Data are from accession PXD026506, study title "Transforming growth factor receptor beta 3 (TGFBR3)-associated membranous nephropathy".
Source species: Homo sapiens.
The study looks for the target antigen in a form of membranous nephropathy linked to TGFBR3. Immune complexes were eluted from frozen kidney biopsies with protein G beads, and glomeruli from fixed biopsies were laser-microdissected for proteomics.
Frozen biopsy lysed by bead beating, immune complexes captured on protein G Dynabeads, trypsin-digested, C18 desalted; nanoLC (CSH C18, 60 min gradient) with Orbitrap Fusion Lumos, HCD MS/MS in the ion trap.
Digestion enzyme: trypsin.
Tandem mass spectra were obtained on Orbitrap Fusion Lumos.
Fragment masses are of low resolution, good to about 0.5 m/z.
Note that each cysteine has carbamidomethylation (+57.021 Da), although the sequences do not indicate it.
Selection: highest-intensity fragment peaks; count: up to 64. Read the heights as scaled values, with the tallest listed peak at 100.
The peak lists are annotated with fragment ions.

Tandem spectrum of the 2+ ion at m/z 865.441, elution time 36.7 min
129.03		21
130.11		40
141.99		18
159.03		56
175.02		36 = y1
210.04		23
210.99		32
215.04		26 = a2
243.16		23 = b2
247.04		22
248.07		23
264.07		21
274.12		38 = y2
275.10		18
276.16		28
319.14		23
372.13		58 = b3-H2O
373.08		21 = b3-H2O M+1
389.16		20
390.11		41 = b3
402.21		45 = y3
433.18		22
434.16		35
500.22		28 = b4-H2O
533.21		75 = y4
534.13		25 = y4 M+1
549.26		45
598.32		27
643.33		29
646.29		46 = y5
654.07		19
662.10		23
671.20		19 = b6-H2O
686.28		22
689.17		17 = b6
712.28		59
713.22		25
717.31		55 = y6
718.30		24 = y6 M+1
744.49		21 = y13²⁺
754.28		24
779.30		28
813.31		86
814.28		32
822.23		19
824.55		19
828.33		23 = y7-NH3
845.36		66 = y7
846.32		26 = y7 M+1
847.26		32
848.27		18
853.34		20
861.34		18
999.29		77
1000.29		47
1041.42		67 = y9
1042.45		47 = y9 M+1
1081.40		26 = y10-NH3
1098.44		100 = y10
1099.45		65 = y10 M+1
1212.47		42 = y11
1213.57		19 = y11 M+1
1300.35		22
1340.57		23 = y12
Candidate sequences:
1. EIM[+15.9949]QNGPVQAIMQVR | near certain
Elemental formula: C72H124N22O23S2 | Intensity explained: 50% | Cleavages seen: 12 of 14 | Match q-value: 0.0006 | Order taken from the database: E1-I2, P7-V8